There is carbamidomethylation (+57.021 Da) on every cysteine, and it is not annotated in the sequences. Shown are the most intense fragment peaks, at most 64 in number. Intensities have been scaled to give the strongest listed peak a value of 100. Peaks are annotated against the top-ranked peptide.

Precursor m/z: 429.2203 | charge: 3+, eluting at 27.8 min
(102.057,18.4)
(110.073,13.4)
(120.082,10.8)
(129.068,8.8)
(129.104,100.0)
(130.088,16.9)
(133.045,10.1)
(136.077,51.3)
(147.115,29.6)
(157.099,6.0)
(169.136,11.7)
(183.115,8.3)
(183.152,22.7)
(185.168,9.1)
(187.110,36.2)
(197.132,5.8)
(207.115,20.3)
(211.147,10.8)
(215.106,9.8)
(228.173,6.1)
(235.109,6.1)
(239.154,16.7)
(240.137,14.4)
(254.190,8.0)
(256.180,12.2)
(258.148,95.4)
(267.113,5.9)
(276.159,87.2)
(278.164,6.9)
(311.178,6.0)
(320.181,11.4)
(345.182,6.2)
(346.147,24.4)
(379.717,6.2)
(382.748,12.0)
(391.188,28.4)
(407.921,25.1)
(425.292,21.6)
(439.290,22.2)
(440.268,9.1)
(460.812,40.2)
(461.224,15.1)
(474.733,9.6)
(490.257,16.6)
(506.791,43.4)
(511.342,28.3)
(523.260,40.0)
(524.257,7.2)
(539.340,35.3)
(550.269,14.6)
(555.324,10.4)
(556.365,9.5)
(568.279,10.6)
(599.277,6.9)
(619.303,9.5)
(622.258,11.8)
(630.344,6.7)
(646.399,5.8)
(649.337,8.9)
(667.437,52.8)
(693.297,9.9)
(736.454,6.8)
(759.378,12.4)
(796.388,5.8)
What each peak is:
ion	m/z
imm. E	102.057
imm. H	110.073
y1-H2O	129.104
y1-NH3	130.088
y1	147.115
y2-H2O	258.148
y2	276.159
y3	391.188
y4	490.257
b5-H2O	550.269
b5	568.279
y5	619.303
b6-H2O	649.337
b7	796.388
Top hit: LEHTSVEVN(+0.98)EK
Assignment confidence: confident, 99%
Chemical formula: C54H88N14O22 | Precursor error: +15.0 ppm | Share of listed intensity explained: 36% | Cleavages seen: 6 of 10 | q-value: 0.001 | Source protein: Glutathione reductase (CKN69_06045, A0A7Z8G5L4) | Position in protein: 272-282 | Protein's organism: Carnobacterium divergens | Measured neutral mass: 1284.639 Da

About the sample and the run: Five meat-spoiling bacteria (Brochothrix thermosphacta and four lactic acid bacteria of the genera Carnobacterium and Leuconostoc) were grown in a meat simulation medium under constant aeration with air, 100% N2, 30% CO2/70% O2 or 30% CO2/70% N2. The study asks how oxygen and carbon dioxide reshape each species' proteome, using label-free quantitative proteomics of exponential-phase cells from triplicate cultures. Sample conditions: material: bacterial cells; medium: meat simulation medium; time: exponential growth phase. Digestion protease: trypsin. Fragmentation: HCD; instrument: Q Exactive HF-X.